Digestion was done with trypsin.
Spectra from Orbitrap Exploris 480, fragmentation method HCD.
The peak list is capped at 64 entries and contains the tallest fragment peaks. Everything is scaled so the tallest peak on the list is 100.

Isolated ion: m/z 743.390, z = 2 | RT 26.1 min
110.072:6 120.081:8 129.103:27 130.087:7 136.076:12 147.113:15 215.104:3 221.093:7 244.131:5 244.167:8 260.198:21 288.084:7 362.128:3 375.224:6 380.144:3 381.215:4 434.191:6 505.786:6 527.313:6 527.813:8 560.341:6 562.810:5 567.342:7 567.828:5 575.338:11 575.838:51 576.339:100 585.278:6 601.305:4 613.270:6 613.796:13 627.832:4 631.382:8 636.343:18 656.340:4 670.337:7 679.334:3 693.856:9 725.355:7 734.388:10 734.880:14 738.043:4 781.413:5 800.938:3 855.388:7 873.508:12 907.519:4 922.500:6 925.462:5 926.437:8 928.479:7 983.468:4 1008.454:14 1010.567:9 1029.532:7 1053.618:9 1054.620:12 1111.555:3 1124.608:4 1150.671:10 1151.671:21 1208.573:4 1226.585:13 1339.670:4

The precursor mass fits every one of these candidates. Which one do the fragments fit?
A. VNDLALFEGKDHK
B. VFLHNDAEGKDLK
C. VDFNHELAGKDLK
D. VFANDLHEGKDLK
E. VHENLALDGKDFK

It's C: VDFNHELAGKDLK.

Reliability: 0.99
What each peak is: y1-H2O = 129.103, y2 = 260.198, y11^2 = 636.343, y1 = 147.113, prec-NH3^2 = 734.880, b11^2 = 613.796, b11 = 1226.585, y8 = 873.508, prec-H2O^2 = 734.388, y12^2 = 693.856, y9 = 1010.567, immonium F = 120.081, b8 = 926.437, y6 = 631.382, y1-NH3 = 130.087, b12^2 = 670.337, immonium H = 110.072, a5 = 585.278, y9^2 = 505.786, y5 = 560.341, b5 = 613.270, y3 = 375.224, y10^2 = 562.810, y11-NH3^2 = 627.832, y10 = 1124.608, b11-H2O = 1208.573, b9 = 983.468, b12 = 1339.670, b2 = 215.104, b10 = 1111.555